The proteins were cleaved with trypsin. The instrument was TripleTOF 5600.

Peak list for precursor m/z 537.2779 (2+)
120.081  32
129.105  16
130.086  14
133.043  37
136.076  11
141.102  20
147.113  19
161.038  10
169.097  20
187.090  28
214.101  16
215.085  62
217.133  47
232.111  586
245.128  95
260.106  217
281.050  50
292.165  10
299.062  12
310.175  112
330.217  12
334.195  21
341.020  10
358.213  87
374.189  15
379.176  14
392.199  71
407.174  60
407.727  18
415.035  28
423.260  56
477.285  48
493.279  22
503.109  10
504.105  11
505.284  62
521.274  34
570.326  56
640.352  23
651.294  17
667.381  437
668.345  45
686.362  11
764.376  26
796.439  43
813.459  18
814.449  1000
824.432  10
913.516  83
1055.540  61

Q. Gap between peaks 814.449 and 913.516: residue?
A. The gap is 99.067, which matches valine (V), residue mass 99.068.

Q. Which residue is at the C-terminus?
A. Lysine (K).

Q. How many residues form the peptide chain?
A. Number of residues: 8.

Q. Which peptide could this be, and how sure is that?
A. C(cam)VFPFIYK (confidence 99%)

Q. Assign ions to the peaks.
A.
mz,ion
147.113,y(1)
310.175,y(2)
423.260,y(3)
570.326,y(4)
667.381,y(5)
334.195,y(5)(2+)
814.449,y(6)
407.727,y(6)(2+)
913.516,y(7)
260.106,b(2)
407.174,b(3)
651.294,b(5)
764.376,b(6)
130.086,y(1)-17
292.165,y(2)-18
133.043,a(1)
232.111,a(2)
379.176,a(3)
217.133,internal-FP-28
245.128,internal-FP
358.213,internal-PFI
392.199,internal-FPF
521.274,internal-PFIY
120.081,imm F
136.076,imm Y

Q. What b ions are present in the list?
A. b2, b3, b5 and b6.

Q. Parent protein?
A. Seminal plasma protein pB1 (P80964), residues 44 to 51 (other genes whose proteins hold it: 1).